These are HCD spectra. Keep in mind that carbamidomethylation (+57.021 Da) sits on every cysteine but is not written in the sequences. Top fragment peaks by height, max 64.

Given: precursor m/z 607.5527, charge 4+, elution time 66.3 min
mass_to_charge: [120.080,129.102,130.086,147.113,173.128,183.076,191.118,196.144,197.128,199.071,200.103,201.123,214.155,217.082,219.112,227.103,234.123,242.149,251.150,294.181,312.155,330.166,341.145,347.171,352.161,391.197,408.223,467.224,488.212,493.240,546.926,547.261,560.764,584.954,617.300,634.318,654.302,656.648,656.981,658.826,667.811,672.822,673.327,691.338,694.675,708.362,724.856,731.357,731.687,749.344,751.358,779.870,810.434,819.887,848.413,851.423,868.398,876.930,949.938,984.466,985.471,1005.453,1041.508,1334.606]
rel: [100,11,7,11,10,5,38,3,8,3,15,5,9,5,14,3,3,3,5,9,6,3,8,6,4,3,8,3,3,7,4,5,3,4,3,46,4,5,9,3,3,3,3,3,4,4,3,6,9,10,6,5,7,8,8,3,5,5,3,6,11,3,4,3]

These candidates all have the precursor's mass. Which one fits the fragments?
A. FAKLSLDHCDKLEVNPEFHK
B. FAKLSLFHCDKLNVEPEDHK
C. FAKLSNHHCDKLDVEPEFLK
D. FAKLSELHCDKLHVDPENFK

D, that is, FAKLSELHCDKLHVDPENFK.

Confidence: 0.90
Peak identities:
m/z 147.113: y1
m/z 294.181: y2
m/z 408.223: y3
m/z 634.318: y5
m/z 749.344: y6
m/z 848.413: y7
m/z 985.471: y8
m/z 493.240: y8^2+
m/z 751.358: y12^2+
m/z 819.887: y13^2+
m/z 546.926: y13^3+
m/z 984.466: y16^2+
m/z 656.648: y16^3+
m/z 219.112: b2
m/z 129.102: y1-H2O
m/z 130.086: y1-NH3
m/z 391.197: y3-NH3
m/z 191.118: a2
m/z 173.128: internal LS-CO
m/z 199.071: internal SE-H2O
m/z 201.123: internal LS
m/z 217.082: internal SE
m/z 227.103: internal PE
m/z 251.150: internal LH
m/z 312.155: internal VDP
m/z 330.166: internal LSE
m/z 341.145: internal PEN
m/z 352.161: internal HVD
m/z 467.224: internal SELH
m/z 488.212: internal PENF
m/z 120.080: immonium F
m/z 547.261: y13^3+ iso1
m/z 656.981: y16^3+ iso1